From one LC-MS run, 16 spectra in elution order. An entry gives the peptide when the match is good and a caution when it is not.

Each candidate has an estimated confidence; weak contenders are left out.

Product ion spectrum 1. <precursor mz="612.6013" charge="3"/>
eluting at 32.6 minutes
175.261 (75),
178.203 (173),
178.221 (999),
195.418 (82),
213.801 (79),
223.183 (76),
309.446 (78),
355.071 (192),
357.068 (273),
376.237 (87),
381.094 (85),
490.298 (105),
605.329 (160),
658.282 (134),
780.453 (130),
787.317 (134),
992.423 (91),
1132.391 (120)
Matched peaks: y3 at 490.298, y4 at 605.329, b6 at 658.282, b7 at 787.317, b10 at 1132.391
Possible peptides:
  RAAEDDEDDDVDTK[GG]K	85%
Mods: a diglycine remnant of ubiquitin on K14 | Matched intensity: 21% | Taxon: Homo sapiens

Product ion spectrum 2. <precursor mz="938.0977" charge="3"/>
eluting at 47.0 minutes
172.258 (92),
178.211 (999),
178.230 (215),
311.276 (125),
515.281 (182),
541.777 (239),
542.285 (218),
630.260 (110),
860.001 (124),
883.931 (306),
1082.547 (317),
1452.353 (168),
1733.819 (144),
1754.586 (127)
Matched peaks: y5 at 515.281, y11 at 1082.547, y11^2 at 541.777, y16^2 at 883.931
Possible peptides:
  AEGAATEEEGTPK[GG]ESEPQAAAEPAEAK	60%

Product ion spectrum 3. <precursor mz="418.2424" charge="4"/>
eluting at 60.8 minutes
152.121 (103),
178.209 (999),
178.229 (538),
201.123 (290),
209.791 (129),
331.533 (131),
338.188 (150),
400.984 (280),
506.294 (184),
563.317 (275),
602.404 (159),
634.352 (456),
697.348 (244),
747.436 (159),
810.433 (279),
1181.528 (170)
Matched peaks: y4 at 563.317, y5 at 634.352, y6 at 747.436, b6 at 697.348, b7 at 810.433, a2 at 201.123
Possible peptides:
  DLKPENLLLASK[GG]SK	90%
Mods: a diglycine remnant of ubiquitin on K12 | Matched intensity: 37% | Taxon: Homo sapiens

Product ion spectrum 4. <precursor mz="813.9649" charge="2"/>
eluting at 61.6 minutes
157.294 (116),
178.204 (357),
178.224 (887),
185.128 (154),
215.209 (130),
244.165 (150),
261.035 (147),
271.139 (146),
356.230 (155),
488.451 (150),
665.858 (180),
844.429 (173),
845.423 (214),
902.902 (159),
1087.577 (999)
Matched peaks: y2 at 244.165, y9 at 1087.577, b2 at 185.128
Possible peptides:
  AIIK[GG]PQYVDQIPK	90%
Mods: a diglycine remnant of ubiquitin on K4 | Matched intensity: 32% | Taxon: Homo sapiens

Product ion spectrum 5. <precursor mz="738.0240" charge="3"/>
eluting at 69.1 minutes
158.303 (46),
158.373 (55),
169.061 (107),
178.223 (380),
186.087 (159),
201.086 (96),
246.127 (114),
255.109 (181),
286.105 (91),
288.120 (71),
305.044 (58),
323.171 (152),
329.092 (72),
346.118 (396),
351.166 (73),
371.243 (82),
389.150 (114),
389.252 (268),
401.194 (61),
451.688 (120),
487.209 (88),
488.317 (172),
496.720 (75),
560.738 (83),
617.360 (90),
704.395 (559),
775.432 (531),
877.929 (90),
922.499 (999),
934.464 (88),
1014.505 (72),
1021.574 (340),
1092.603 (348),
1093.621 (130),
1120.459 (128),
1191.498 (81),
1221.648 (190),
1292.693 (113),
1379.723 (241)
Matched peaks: y2 at 389.252, y3 at 488.317, y4 at 617.360, y5 at 704.395, y6 at 775.432, y7 at 922.499, y8 at 1021.574, y9 at 1092.603, y10 at 1221.648, y11 at 1292.693, y12 at 1379.723, b2 at 186.087, b3 at 346.118, b11 at 1120.459, b12 at 1191.498, y2-H2O at 371.243, b2-NH3 at 169.061, b3-NH3 at 329.092, internal AE at 201.086, internal SAE at 288.120, internal C[Carbamidomethyl]ID at 389.150
Possible peptides:
  ANC[Carbamidomethyl]IDSTASAEAVFASEVK[GG]K	99%
Mods: carbamidomethylation on C3 and a diglycine remnant of ubiquitin on K19 | Matched intensity: 72% | Taxon: Homo sapiens

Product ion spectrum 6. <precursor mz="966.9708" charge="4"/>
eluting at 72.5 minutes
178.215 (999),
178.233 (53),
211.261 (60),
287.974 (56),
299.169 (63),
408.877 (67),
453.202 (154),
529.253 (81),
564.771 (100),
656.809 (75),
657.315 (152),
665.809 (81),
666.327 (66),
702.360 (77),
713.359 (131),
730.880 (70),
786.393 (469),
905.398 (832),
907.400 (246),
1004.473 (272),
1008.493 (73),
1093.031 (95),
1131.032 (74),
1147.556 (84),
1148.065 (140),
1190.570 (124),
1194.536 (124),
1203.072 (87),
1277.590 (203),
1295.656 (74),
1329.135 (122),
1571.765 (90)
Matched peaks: y7 at 905.398, y7^2 at 453.202, y8 at 1004.473, y10 at 1190.570, y11 at 1277.590, y20^2 at 1147.556, b9^2 at 529.253, b10^2 at 564.771, b12^2 at 665.809, b14 at 1571.765, b14^2 at 786.393, b18^2 at 1008.493, y21-NH3^2 at 1203.072, b12-H2O^2 at 656.809, b12-NH3^2 at 657.315, b13-H2O^2 at 713.359, b20-NH3^2 at 1093.031, b24-H2O^2 at 1329.135, y20^2+i at 1148.065
Possible peptides:
  DVFHNHGIHATTIQPEFASVGSK[GG]SSVVPC[Carbamidomethyl]ELAC[Carbamidomethyl]R	90%
Mods: a diglycine remnant of ubiquitin on K23, carbamidomethylation on C29 and carbamidomethylation on C33 | Matched intensity: 62% | Taxon: Homo sapiens

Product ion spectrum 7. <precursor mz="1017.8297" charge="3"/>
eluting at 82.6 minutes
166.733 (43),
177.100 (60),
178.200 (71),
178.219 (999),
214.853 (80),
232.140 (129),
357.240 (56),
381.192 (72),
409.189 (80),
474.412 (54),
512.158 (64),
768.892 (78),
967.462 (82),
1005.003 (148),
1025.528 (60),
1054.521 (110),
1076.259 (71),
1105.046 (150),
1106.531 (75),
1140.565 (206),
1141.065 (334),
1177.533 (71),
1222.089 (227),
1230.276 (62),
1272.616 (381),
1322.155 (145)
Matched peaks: y2 at 232.140, y13^2 at 768.892, y18^2 at 1054.521, y19^2 at 1105.046, y20^2 at 1140.565, y21^2 at 1222.089, y22^2 at 1272.616, y23^2 at 1322.155, b4 at 409.189, a2 at 177.100, a4 at 381.192, y20^2+i at 1141.065
Possible peptides:
  GFGFVTYATVEEVDAAMNARPHK[GG]VDGR	90%
Mods: a diglycine remnant of ubiquitin on K23 | Matched intensity: 50%

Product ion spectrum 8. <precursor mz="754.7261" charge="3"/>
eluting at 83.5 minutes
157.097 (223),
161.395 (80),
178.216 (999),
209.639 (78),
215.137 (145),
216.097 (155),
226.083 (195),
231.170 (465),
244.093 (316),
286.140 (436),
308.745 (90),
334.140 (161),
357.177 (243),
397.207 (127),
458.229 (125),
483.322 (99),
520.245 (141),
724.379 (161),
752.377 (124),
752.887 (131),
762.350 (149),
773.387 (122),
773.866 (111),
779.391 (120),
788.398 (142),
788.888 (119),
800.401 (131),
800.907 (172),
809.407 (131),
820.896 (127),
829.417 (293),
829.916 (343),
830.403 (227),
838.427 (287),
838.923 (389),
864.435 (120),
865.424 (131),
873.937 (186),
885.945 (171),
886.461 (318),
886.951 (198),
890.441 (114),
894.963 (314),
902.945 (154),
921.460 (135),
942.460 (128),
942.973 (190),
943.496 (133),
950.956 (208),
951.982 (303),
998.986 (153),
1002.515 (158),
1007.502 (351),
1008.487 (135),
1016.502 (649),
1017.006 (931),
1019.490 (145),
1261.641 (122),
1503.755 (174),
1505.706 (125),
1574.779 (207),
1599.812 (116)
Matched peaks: y2 at 231.170, b2 at 157.097, b3 at 286.140, b5 at 520.245, b8 at 762.350, b9 at 890.441, b10 at 1019.490, b11 at 1261.641, b13 at 1503.755, b13^2 at 752.377, b14 at 1574.779, b15^2 at 838.427, b16^2 at 894.963, b17^2 at 951.982, b18^2 at 1016.502, b14-NH3^2 at 779.391, b15-H2O^2 at 829.417, b15-NH3^2 at 829.916, b16-H2O^2 at 885.945, b16-NH3^2 at 886.461, b17-H2O^2 at 942.973, b18-H2O^2 at 1007.502, internal SGA at 216.097, internal NE-H2O at 226.083, internal NE at 244.093, internal GEF at 334.140, internal INE at 357.177, internal TINE at 458.229, b15^2+i at 838.923, b18^2+i at 1017.006
Possible peptides:
  VGEFSGANKEK[GG]LEATINELV	98%
Mods: a diglycine remnant of ubiquitin on K11 | Matched intensity: 61% | Taxon: Homo sapiens

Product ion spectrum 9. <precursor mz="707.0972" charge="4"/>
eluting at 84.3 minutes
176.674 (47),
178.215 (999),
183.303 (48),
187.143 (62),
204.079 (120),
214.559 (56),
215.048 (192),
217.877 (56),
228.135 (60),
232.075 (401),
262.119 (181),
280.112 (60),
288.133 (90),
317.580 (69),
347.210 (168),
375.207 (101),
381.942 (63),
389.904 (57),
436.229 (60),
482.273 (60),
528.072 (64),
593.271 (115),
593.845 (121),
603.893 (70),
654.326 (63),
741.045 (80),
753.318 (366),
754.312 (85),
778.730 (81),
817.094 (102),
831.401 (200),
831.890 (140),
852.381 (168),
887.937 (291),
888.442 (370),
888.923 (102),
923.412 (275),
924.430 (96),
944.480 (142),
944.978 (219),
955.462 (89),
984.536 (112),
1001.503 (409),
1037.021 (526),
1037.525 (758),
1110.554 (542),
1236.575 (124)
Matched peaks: y5 at 593.271, y8 at 923.412, y10 at 1236.575, y14^2 at 831.401, y15^2 at 887.937, y16^2 at 944.480, y17^2 at 1001.503, y19^2 at 1110.554, b2 at 232.075, y5-H2O^2 at 288.133, a2 at 204.079, internal GGL at 228.135, internal FGG at 262.119, y15^2+i at 888.442, y16^2+i at 944.978
Possible peptides:
  AC[Carbamidomethyl]FGGLFANLIRPGDAK[GG]AVC[Carbamidomethyl]GEMTR	90%
Mods: carbamidomethylation on C2, a diglycine remnant of ubiquitin on K17 and carbamidomethylation on C20 | Matched intensity: 41% | Taxon: Homo sapiens

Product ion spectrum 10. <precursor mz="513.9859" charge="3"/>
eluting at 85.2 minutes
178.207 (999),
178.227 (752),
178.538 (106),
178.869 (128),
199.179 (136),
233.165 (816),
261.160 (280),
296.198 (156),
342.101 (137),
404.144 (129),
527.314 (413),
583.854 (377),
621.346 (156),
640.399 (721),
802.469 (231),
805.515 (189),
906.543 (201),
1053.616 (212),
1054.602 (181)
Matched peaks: y6 at 805.515, y7 at 906.543, y8 at 1053.616, y8^2 at 527.314, y9^2 at 583.854, y10^2 at 640.399, b2 at 261.160, a2 at 233.165
Possible peptides:
  FLLLFTFLKKNR	90%
Mods: none | Matched intensity: 51% | Taxon: Homo sapiens

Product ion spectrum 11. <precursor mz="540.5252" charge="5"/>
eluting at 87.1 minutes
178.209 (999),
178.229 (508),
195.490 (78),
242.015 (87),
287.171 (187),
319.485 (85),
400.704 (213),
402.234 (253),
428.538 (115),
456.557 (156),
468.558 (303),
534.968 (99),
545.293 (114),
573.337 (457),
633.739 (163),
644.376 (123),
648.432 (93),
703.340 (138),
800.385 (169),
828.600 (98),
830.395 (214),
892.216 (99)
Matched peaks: y4 at 402.234, y6 at 703.340, y7 at 800.385, y7^2 at 400.704, b17^3 at 633.739, y3-H2O at 287.171
Possible peptides:
  HVLLRQGVLGIKVKIMLPWDPTGK	60%

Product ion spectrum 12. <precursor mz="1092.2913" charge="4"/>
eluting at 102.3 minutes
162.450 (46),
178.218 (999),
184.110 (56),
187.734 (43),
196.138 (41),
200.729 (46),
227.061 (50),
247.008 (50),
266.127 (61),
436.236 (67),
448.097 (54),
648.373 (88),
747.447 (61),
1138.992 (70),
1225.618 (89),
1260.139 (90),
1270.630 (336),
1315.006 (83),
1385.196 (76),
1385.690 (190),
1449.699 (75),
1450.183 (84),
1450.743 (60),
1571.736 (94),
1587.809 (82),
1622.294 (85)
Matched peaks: y20^2 at 1260.139, y22^2 at 1385.196, y23^2 at 1449.699, b3 at 266.127, b5 at 436.236, b7 at 648.373, b8 at 747.447, b14-H2O at 1450.743, y22^2+i at 1385.690
Possible peptides:
  GAHGIIVVYDVTDQESYANVK[GG]QWLQEIDRYASENVNK	60%

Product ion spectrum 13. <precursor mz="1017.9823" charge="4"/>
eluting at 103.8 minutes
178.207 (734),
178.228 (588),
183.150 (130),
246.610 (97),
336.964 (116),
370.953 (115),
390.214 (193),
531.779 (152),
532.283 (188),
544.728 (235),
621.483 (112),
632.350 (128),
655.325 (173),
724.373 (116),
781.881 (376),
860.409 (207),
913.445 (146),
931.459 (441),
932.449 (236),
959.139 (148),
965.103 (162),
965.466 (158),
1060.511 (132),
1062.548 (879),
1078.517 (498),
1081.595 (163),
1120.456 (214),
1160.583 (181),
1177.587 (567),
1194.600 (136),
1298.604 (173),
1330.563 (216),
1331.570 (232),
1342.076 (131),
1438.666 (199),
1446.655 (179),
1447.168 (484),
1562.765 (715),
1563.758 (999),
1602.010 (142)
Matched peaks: y3 at 390.214, y4 at 632.350, y7 at 1062.548, y7^2 at 531.779, y12 at 1562.765, y12^2 at 781.881, y24^2 at 1446.655, b8 at 860.409, b9 at 931.459, b10 at 1078.517, b11 at 1177.587, b9-H2O at 913.445, b10-H2O at 1060.511, y7^2+i at 532.283, y24^2+i at 1447.168, y12+i at 1563.758
Possible peptides:
  IGYNPDTVAFVPISGWNGDNM[Oxidation]LEPSANMPWFK[GG]GWK	60%

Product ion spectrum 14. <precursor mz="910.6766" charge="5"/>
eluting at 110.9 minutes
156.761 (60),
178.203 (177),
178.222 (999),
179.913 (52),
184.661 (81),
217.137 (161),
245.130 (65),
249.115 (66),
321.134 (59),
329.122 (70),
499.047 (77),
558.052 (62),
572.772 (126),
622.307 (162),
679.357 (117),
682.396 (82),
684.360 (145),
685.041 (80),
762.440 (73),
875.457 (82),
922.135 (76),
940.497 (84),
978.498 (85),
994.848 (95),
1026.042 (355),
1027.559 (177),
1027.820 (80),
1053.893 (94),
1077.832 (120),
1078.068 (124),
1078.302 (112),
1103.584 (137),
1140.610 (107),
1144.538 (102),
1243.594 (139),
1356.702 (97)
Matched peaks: y6 at 682.396, y14^2 at 762.440, y19^2 at 1026.042, y19^3 at 684.360, b2 at 245.130, b10 at 1144.538, b10^2 at 572.772, b11 at 1243.594, b11^2 at 622.307, b12 at 1356.702, a2 at 217.137
Possible peptides:
  MLAEDELRDAVLLVFANK[GG]QDLPNAMNAAEITDKLGLHSLR	60%

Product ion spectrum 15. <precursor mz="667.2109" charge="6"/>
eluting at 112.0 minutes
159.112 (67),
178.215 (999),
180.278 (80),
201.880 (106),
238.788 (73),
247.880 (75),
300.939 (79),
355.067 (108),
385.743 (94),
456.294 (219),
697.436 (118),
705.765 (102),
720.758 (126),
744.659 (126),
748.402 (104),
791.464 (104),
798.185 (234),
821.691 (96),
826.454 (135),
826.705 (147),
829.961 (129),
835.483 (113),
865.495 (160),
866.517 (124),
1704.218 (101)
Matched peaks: y14^2 at 748.402, b4 at 456.294, b6 at 697.436, b19^3 at 720.758, b21^3 at 791.464
Possible peptides:
  RIVSQLLTLMDGLKQRAHVIVMAATNRPNSIDPALR	60%

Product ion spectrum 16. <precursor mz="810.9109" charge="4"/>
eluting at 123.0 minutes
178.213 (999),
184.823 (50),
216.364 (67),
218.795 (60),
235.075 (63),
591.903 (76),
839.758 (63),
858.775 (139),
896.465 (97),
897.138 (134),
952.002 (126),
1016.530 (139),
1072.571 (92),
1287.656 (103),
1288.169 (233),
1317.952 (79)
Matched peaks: y15^2 at 952.002, y17^2 at 1072.571, y21^3 at 839.758, y22^2 at 1287.656, y22^3 at 858.775, y23^3 at 896.465, b2 at 235.075
Possible peptides:
  M[Oxidation]SATFIGNSTAIQELFKRISEQFTAMFR	60%

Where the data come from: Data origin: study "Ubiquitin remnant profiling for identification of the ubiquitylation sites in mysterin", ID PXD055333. Sample origin: Homo sapiens. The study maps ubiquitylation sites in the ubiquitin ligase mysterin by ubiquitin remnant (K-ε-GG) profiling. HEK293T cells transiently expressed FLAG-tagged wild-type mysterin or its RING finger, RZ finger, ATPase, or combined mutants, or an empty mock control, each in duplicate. The sample: strain: HEK293T; material: cells; genotype: mysterin RING finger and RZ finger mutant (H4014N/H4509A) overexpression; extract: K-ε-GG ubiquitin remnant peptide enrichment. The digesting enzyme was trypsin. The measurements used Orbitrap Fusion Lumos as the mass spectrometer and HCD for fragmentation.